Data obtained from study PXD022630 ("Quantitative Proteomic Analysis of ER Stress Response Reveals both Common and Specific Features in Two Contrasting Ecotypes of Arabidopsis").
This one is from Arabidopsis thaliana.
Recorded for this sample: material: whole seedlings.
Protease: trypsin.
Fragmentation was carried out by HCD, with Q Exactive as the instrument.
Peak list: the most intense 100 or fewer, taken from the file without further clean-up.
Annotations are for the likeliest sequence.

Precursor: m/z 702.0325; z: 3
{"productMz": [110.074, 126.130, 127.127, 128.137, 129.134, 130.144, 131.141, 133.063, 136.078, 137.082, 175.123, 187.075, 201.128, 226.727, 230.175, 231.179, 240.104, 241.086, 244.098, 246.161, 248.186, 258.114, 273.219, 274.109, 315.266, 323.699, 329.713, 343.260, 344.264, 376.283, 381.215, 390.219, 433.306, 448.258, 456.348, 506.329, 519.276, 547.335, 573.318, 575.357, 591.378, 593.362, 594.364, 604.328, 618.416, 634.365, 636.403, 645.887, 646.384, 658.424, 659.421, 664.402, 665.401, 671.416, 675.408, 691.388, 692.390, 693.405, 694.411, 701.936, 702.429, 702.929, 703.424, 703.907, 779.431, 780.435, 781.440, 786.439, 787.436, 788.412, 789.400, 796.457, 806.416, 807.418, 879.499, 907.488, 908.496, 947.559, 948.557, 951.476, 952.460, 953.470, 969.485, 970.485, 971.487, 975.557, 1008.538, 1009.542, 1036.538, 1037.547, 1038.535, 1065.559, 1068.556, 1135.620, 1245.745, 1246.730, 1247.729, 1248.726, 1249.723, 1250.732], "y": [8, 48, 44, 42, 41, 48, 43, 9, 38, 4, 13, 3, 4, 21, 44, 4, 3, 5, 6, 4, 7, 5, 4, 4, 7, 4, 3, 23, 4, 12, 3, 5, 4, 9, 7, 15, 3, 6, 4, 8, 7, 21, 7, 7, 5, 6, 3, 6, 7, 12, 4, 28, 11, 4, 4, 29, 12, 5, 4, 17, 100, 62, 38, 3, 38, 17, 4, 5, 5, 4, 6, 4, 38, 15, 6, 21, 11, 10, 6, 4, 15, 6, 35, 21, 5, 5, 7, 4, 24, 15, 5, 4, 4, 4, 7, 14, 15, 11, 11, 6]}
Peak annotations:
* 175.123 = y(1)
* 246.161 = y(2)
* 448.258 = y(4)
* 547.335 = y(5)
* 634.365 = y(6)
* 691.388 = y(7)
* 806.416 = y(8)
* 969.485 = y(9)
* 1068.556 = y(10)
* 343.260 = b(1)
* 506.329 = b(2)
* 593.362 = b(3)
* 664.402 = b(4)
* 779.431 = b(5)
* 907.488 = b(6)
* 1036.538 = b(7)
* 788.412 = y(8)-H2O
* 951.476 = y(9)-H2O
* 952.460 = y(9)-NH3
* 575.357 = b(3)-H2O
* 646.384 = b(4)-H2O
* 315.266 = a(1)
* 636.403 = a(4)
* 879.499 = a(6)
* 1008.538 = a(7)
* 187.075 = int AD
* 201.128 = int VT
* 240.104 = int QE-H2O
* 244.098 = int DQ
* 258.114 = int QE
* 274.109 = int SAD
* 136.078 = immonium Y
* 230.175 = intact tag
* 126.130 = reporter ion
* 127.127 = reporter ion
* 128.137 = reporter ion
* 129.134 = reporter ion
* 130.144 = reporter ion
* 131.141 = reporter ion
* 137.082 = immonium Y 13C
* 231.179 = intact tag 13C
* 344.264 = b(1) 13C
* 594.364 = b(3) 13C
* 665.401 = b(4) 13C
* 692.390 = y(7) 13C
* 780.435 = b(5) 13C
* 781.440 = b(5) 13C2
* 807.418 = y(8) 13C
* 908.496 = b(6) 13C
* 953.470 = y(9)-NH3 13C
* 970.485 = y(9) 13C
* 971.487 = y(9) 13C2
* 1009.542 = a(7) 13C
* 1037.547 = b(7) 13C
* 1038.535 = b(7) 13C2
Peptide candidates: {"(+229.16)-IYSADQEVYN(+0.98)GSVTTAR": "confident, 99%"}
PTMs: a TMT 6/10/11-plex tag on the N-terminus and deamidation on N10; Formula: C88[13C]4H143N22[15N]O33; Monoisotopic mass: 2103.0323 Da; Intensity explained: 65%; Bonds covered: 15 of 16; Residues the ladder does not order: none